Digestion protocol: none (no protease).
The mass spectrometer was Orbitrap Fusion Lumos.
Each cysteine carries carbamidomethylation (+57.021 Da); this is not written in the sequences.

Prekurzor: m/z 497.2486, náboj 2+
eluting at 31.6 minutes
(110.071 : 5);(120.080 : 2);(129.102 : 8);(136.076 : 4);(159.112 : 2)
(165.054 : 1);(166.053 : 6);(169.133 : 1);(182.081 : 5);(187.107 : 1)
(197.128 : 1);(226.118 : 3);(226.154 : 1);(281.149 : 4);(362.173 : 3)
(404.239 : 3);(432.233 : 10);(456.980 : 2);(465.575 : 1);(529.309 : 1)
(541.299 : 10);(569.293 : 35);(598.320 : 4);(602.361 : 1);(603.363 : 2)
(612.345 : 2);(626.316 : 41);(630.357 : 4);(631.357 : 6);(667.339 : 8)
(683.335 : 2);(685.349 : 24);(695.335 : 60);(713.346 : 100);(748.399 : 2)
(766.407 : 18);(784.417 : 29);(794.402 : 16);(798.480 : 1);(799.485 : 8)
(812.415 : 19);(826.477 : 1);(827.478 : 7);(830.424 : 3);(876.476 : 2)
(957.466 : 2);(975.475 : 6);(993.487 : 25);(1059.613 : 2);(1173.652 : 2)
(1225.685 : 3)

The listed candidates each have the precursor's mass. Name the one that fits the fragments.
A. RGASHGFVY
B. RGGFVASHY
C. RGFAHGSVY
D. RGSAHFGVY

Best fit: C

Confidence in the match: 99%
What each peak is:
y1	182.08
y2	281.15
b4	432.23
b5	569.29
b6	626.32
b7	713.35
b8	812.42
b7-H2O	695.34
b8-H2O	794.40
a4	404.24
a5	541.30
a6	598.32
a7	685.35
a8	784.42
p	993.49
SV-CO internal	159.11
SV internal	187.11
immonium H	110.07
immonium F	120.08
immonium Y	136.08